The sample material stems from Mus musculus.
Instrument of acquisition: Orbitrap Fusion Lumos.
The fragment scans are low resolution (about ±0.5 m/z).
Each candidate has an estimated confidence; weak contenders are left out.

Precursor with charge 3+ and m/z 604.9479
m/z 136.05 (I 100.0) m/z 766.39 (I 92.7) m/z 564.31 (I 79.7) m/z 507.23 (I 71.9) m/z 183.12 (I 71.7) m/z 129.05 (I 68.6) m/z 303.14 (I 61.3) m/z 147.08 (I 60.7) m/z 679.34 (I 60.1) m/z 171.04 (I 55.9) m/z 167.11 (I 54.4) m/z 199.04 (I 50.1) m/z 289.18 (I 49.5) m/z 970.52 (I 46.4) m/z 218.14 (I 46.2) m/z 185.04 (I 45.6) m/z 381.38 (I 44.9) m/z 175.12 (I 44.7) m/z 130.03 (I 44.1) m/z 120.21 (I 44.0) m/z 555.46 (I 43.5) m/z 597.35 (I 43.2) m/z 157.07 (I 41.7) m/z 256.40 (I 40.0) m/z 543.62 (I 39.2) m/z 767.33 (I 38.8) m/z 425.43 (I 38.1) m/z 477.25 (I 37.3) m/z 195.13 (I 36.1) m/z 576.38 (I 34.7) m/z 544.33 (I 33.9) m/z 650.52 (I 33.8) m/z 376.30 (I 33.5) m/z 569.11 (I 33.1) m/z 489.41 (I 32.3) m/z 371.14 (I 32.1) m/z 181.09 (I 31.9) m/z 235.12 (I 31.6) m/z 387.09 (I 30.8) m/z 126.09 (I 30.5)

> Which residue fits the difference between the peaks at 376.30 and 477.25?
The gap is 100.95, which matches threonine (T), residue mass 101.05.

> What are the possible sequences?
[Dehydrated]-ESSPLYSPGFSDSTSAAK
Match probability: 99%

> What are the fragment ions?
- imm Y, 136.05
- y8, 766.39
- y6, 564.31
- y1, 147.08
- y7, 679.34
- a2, 171.04
- b2, 199.04
- y3, 289.18
- y10, 970.52
- y2, 218.14
- imm F, 120.21
- y8 isotope, 767.33
- y5, 477.25
- y4, 376.30
- b2-H2O, 181.09

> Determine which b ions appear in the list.
b2.

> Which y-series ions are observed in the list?
y1, y2, y3, y4, y5, y6, y7, y8 and y10.

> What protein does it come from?
Microtubule-associated protein 1B (Map1b, P14873), residues 1787 to 1804.

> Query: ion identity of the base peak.
m/z 136.05 is identified as imm Y, representing the immonium ion of tyrosine.